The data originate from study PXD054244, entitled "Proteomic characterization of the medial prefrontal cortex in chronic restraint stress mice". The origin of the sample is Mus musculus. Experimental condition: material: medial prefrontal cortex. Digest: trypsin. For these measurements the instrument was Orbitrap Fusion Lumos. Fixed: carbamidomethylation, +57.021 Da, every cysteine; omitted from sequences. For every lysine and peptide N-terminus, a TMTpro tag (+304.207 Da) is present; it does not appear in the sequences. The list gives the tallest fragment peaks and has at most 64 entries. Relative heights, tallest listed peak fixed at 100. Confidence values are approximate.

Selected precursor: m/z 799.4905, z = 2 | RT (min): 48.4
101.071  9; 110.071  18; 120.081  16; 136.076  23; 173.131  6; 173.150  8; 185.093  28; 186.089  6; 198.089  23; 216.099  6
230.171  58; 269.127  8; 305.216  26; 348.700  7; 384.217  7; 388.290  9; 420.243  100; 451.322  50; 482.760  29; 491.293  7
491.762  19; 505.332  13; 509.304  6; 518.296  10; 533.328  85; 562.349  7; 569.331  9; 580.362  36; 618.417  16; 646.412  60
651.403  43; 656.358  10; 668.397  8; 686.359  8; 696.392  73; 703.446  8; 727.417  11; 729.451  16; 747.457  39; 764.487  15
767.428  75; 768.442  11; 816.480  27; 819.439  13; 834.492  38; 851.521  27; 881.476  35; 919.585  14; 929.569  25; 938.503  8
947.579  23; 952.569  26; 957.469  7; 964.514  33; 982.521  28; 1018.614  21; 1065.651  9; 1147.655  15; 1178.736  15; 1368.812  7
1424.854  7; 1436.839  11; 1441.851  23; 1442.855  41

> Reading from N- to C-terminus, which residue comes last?
Lysine, written K.

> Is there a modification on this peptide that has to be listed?
No, none.

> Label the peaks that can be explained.
451.322,y1 +K
580.362,y2 +E
651.403,y3 +A
764.487,y4 +L
851.521,y5 +S
952.569,y6 +T
1065.651,y7 +L
1178.736,y8 +L
420.243,b1 +D
533.328,b2 +L
646.412,b3 +L
747.457,b4 +T
834.492,b5 +S
947.579,b6 +L
1018.614,b7 +A
1147.655,b8 +E
562.349,y2-18
729.451,b4-18
816.480,b5-18
929.569,b6-18
505.332,a2
618.417,a3
919.585,a6
305.216,whole tag

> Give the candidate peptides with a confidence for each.
DLLTSLAEK
Estimated confidence: 99%

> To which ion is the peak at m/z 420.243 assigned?
The peak at m/z 420.243 is the ion b1, which here means the first residue (D), charge 1+.

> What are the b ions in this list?
b1, b2, b3, b4, b5, b6, b7 and b8.

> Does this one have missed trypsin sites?
Zero.